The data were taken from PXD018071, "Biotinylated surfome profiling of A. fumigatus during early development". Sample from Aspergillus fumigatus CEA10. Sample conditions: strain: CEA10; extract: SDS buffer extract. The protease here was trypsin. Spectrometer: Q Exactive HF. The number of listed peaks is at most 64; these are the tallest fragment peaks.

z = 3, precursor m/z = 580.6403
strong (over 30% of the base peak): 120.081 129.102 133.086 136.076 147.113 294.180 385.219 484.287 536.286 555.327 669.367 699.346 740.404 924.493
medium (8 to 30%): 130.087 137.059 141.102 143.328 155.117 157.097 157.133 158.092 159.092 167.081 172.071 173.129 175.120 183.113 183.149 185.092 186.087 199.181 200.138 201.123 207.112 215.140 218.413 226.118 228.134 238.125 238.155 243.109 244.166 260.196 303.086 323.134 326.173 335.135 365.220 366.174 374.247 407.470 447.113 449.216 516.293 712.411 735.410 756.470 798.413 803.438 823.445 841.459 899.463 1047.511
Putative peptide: RLDVANATTVYGNAFK, probability 99%
Mods: none
Formula: C77H122N22O24
Monoisotopic mass: 1738.9002 Da
Precursor error: -0.7 ppm
Matched intensity: 69%
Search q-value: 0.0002
Precursor neutral mass: 1738.899 Da
What each peak is:
  669.367 b(6)
  699.346 y(6)
  120.081 Imm-F
  129.102 y(1)-H2O
  136.076 Imm-Y
  484.287 b(4)
  555.327 b(5)
  147.113 y(1)
  536.286 y(5)
  385.219 b(3)
  924.493 b(9)-H2O
  294.180 y(2)
  740.404 b(7)
  243.109 GNA internal
  173.129 TV-CO internal
  130.087 y(1)-NH3
  712.411 a(7)
  798.413 y(7)
  899.463 y(8)
  335.135 YGN internal
  183.113 y(3)^2+
  186.087 AN internal
  823.445 b(8)-H2O
  172.071 GN internal
  201.123 TV internal
  365.220 y(3)
  841.459 b(8)
  158.092 AN-CO internal